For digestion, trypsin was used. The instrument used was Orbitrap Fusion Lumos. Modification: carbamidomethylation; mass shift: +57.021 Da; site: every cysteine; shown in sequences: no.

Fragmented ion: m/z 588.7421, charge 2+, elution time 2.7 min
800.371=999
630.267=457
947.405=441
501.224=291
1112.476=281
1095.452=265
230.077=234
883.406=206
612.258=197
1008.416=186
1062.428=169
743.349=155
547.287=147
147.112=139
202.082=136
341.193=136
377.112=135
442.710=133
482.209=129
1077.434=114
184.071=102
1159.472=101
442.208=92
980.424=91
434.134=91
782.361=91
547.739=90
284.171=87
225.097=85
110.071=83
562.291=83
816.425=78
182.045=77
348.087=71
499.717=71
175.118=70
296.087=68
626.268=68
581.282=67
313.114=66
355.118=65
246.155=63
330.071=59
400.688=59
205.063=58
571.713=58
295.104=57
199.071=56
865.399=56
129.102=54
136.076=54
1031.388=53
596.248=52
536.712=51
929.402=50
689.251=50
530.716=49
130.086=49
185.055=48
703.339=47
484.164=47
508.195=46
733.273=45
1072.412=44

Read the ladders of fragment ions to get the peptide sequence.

The precursor, m/z 588.7421 with charge state 2+, has neutral mass 1175.470 Da.

Stepping through the y ions from the C-terminus, beginning from water plus a proton (19.018):
y1 147.112: +128.094 = K
y2 284.171: +137.059 = H
y3 341.193: +57.022 = G
y4 501.224: +160.031 = C(+57.02)
y5 630.267: +129.043 = E
y6 743.349: +113.082 = L/I
y7 800.371: +57.022 = G
y8 947.405: +147.034 = M(+15.99)
y9 1062.428: +115.023 = D
Delta (MH+ - last y): 114.05 = N

The b series goes from the N-terminus, and its starting value is a proton (1.007):
b2 230.077: +229.070 = a gap, perhaps D + N
b3 377.112: +147.035 = M(+15.99)
b4 434.134: +57.022 = G

Matched peptide: NDM[Oxidation]GLECGHK. Calculated mass: 1175.470 Da. Telling L from I takes more than these masses.

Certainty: very high, 99%
Assignments:
ion	m/z
immonium H	110.071
y1-H2O	129.102
y1-NH3	130.086
y1	147.112
a2	202.082
int M[Oxidation]G	205.063
b2	230.077
y2	284.171
b3-CH4SO	313.114
y3	341.193
int CGH	355.118
b3	377.112
y7++	400.688
b4	434.134
int ECGH	484.164
y4	501.224
y5-H2O	612.258
y5	630.267
y6	743.349
y7-H2O	782.361
y7	800.371
y8-CH4SO	883.406
y8-H2O	929.402
y8	947.405
y9	1062.428